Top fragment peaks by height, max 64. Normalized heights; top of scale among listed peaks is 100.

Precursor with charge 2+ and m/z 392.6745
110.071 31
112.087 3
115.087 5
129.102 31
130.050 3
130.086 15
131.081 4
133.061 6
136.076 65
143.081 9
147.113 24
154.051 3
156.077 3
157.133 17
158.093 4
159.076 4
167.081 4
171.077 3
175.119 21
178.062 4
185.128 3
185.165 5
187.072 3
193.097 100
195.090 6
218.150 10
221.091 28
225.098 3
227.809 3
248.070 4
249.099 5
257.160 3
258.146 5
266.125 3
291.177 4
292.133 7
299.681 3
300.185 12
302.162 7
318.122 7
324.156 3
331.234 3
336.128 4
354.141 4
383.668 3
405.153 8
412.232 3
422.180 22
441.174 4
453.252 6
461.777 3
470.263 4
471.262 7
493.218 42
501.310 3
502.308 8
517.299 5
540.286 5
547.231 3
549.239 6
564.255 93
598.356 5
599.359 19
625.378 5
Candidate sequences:
1. GYAASC(+57.02)R, 98%
Modifications: carbamidomethylation on C6
Formula: C31H49N11O11S
Calculated mass: 783.3334 Da
Share of listed intensity explained: 57%
Cleavages seen: 4 of 6
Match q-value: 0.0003
Observed mass: 783.334 Da
Order not fixed by the main ion series: G1-Y2, S5-C6
Peak labels:
y1 175.119
y3 422.180
y4 493.218
y5 564.255
b2 221.091
y1-NH3 158.093
y2-NH3 318.122
y3-NH3 405.153
y5-NH3 547.231
a2 193.097
precursor-H2O(2+) 383.668
internal AA-CO 115.087
internal AS-CO 131.081
internal AA 143.081
internal AS 159.076
internal SC(+57.02) 248.070
R-NH3 immonium 112.087
Y immonium 136.076
Probable second peptide in the scan: SEHSSEGELAK/3 at m/z 391.85, with y1 147.113, y2 218.150, y3 331.234, b3 354.141, b4 441.174, y5 517.299

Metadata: The sample material stems from Mus musculus. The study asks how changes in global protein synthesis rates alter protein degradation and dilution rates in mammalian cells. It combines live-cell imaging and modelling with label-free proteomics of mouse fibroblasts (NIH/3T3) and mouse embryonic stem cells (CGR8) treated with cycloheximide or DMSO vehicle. Protease used: trypsin. Instrument used: Orbitrap Exploris 480. Fragmentation used: HCD.